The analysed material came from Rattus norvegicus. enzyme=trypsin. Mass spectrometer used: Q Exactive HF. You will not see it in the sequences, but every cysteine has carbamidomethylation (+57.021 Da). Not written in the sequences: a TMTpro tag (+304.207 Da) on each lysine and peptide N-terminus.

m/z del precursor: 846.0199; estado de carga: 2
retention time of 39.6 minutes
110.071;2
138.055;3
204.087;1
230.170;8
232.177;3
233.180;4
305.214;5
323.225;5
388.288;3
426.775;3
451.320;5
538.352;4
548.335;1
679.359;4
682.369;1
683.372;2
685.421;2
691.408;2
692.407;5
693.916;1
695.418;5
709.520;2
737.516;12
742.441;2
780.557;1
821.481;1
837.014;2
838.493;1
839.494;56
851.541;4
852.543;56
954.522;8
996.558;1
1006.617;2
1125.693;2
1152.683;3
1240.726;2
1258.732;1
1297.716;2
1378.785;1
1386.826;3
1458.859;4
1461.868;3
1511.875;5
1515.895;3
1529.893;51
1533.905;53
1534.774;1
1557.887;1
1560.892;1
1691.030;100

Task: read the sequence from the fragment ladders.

Precursor neutral mass is 1690.025 Da (m/z 846.0199, charge state 2+).

The y ladder begins at 19.018 (water plus a proton) and is read from the C-terminus:
y1 451.320: +432.302 = K(+304.21)
y2 538.352: +87.032 = S
y3 685.421: +147.069 = F
y4 742.441: +57.020 = G
y5 839.494: +97.053 = P
y6 954.522: +115.028 = D
Going from the last y ion to the whole peptide (MH+): 736.51 = K(+304.21) with the terminal +304.21

Take a proton (1.007) as the start and read the b series from the N-terminus:
b1 737.516: +736.509 = K(+304.21) with the terminal +304.21
b2 852.543: +115.027 = D
b4 1006.617: +154.074 = possibly G + P (order not shown)
b6 1240.726: +234.109 = possibly A + Y, or F + S, or H + P (order not shown)
MH+ - H2O - last b ion: 432.30 = K(+304.21)

The matched sequence, KDPGFSK, has a theoretical mass of 1690.024 Da.

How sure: 0.99
Peak assignments:
mz,ion
305.214,tag ion
451.320,y1
538.352,y2
685.421,y3
709.520,a1
737.516,b1
742.441,y4
821.481,y5-H2O
837.014,precursor-H2O++
839.494,y5
852.543,b2
954.522,y6
1006.617,b4
1240.726,b6
1691.030,precursor